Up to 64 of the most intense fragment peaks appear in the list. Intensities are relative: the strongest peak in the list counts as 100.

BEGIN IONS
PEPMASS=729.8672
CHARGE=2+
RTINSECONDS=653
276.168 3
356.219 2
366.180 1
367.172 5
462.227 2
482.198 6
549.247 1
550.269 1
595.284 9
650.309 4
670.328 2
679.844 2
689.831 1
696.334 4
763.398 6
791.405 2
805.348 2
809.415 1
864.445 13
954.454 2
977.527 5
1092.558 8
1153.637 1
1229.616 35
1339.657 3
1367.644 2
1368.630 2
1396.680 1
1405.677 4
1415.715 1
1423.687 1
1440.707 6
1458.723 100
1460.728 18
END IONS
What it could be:
1. TQHDITLTSADTR	0.99
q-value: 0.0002
Protein's organism: Plasmodium berghei
Precursor neutral mass: 1457.720 Da
Residues the ladder does not order: T1-Q2, T8-S9, A10-D11, T12-R13
What each peak is: {"276.168": "y2", "366.180": "internal-HDI", "367.172": "b3", "462.227": "y4", "482.198": "b4", "595.284": "b5", "650.309": "y6", "670.328": "y12-H2O 2+", "696.334": "b6", "763.398": "y7", "791.405": "b7-H2O", "809.415": "b7", "864.445": "y8", "977.527": "y9", "1092.558": "y10", "1229.616": "y11", "1339.657": "y12-H2O", "1458.723": "parent"}

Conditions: enzyme=trypsin. Analysis was carried out on timsTOF Pro.